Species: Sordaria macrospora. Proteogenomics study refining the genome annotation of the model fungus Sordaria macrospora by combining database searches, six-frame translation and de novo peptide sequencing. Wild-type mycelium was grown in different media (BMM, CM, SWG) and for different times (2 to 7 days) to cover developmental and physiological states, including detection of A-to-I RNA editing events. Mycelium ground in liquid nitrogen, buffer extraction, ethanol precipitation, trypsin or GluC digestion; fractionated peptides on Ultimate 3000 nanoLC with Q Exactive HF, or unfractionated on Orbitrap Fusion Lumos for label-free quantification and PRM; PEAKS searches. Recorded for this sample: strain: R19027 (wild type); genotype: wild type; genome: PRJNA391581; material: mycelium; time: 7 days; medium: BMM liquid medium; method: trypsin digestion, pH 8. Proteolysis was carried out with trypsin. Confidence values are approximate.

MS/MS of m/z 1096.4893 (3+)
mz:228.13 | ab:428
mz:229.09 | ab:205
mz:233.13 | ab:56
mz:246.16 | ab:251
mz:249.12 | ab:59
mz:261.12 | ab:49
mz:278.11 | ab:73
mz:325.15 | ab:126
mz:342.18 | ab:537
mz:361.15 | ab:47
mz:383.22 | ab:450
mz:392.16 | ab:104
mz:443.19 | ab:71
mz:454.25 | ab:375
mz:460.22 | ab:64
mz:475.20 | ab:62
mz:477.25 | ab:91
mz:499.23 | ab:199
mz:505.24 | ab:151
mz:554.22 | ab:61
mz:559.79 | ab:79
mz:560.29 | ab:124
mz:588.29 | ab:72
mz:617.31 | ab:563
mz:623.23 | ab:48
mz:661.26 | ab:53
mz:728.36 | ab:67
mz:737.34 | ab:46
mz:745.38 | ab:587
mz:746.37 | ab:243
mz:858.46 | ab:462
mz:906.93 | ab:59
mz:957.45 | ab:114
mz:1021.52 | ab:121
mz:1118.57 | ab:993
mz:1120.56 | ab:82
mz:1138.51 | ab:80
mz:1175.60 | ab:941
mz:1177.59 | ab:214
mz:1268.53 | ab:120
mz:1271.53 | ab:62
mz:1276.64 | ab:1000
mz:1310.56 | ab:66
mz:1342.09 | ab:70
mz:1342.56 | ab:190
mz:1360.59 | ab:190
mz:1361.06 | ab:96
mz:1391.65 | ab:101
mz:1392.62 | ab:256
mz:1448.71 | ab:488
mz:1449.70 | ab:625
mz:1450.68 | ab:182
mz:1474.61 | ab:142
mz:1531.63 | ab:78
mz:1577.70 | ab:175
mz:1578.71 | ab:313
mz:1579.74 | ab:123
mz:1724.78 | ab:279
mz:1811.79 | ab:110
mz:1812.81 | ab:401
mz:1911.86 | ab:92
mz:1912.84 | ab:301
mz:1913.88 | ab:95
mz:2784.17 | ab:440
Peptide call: INNYTFNMETM[+15.9949]TSFEGDTGPYLQYAHAR
Conf.: 50%
Not ruled out: INNYTFNM[+15.9949]ETMTSFEGDTGPYLQYAHAR - 45%
Localization is not certain.
Protein: arginine--tRNA ligase (SMACR_08028, A0A8S8ZRE2); Position in protein: 589-616; Organism: Sordaria macrospora; Precursor neutral mass: 3286.446 Da
Annotation, assuming the first:
mz,ion
1276.64,y11
1118.57,y9
1175.60,y10
745.38,y6
617.31,y5
342.18,b3
1448.71,y13
858.46,y7
383.22,y3
454.25,y4
1724.78,y15
246.16,y2
229.09,int NN
505.24,b4
325.15,b3-NH3
1021.52,y8
392.16,int NNY
1391.65,y12
477.25,a4
559.79,y9²⁺
278.11,int NY
588.29,y10²⁺
728.36,y6-NH3
249.12,int TF
233.13,int PY-CO
261.12,int PY